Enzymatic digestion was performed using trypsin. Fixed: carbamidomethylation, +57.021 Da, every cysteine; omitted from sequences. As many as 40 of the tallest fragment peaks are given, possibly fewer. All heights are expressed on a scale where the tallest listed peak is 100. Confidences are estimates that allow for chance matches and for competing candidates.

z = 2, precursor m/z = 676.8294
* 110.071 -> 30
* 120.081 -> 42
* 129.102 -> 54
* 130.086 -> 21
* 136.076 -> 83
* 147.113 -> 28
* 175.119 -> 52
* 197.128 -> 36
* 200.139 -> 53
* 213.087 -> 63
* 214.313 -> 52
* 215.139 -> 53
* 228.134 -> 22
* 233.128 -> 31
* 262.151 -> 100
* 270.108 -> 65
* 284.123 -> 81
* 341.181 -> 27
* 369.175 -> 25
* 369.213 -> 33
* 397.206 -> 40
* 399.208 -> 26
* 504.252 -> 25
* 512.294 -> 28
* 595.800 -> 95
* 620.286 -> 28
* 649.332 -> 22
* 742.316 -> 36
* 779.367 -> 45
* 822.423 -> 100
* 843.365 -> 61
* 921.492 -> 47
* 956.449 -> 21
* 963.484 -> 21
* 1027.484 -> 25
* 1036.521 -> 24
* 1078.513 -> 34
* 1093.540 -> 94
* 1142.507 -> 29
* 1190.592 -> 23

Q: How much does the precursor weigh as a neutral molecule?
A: It comes to 1351.644 Da, via (m/z − 1.00728) × 2.

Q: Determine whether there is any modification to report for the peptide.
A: Reportable modification: yes; oxidation on M8.

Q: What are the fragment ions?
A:
120.081	imm F
175.119	y1
369.213	a4
397.206	b4
620.286	y11++
742.316	y6
779.367	y7-CH4SO
843.365	y7
956.449	y8
963.484	y9-CH4SO
1027.484	y9
1078.513	y10-CH4SO
1142.507	y10

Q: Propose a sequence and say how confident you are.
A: IPDALTFM[Oxidation]ASDR
ID confidence: secure